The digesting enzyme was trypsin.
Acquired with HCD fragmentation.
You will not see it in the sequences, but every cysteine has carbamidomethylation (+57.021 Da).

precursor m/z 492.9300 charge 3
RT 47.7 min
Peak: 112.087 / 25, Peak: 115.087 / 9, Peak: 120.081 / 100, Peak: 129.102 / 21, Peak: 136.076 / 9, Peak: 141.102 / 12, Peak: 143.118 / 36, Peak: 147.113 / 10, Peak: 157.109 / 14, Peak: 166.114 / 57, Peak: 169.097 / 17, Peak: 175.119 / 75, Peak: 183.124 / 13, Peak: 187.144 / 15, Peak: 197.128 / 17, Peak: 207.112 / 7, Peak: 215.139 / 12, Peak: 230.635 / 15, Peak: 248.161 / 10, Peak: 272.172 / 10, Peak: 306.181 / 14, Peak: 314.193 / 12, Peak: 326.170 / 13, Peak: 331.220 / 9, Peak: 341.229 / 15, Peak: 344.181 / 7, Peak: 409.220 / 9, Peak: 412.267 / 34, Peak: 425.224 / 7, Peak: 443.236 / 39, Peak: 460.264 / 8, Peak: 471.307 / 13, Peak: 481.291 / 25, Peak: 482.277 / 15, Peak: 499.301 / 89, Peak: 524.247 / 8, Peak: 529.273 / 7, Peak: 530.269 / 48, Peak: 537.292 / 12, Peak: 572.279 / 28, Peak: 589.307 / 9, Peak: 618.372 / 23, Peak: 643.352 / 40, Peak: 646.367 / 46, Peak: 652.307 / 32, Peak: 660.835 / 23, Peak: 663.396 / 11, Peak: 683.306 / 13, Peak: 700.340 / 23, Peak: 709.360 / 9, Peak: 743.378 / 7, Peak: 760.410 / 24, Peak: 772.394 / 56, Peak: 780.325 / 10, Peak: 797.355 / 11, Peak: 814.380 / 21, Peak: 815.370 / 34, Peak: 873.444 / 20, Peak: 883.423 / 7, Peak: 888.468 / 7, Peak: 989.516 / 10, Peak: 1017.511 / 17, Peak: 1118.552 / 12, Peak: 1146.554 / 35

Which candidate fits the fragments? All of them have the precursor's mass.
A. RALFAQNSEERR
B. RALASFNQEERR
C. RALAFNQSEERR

Option B.

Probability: 0.90
Annotated peaks:
112.087	Imm-R-NH3
120.081	Imm-F
157.109	y1-H2O
166.114	y2 2+
175.119	y1
230.635	y3 2+
314.193	y2-NH3
331.220	y2
341.229	b3
412.267	b4
443.236	y3-NH3
460.264	y3
471.307	a5
481.291	b5-H2O
482.277	b5-NH3
499.301	b5
524.247	y8-H2O 2+
572.279	y4-NH3
589.307	y4
618.372	a6
646.367	b6
660.835	y11 2+
700.340	y5-NH3
743.378	b7-NH3
760.410	b7
814.380	y6-NH3
888.468	b8
989.516	a9
1017.511	b9
1118.552	a10
1146.554	b10
Looks chimeric with: LTELSGNPR [z=2] - b2 215.139, y2 272.172, b3 344.181, y5 530.269, y6 643.352, y7 772.394, y8 873.444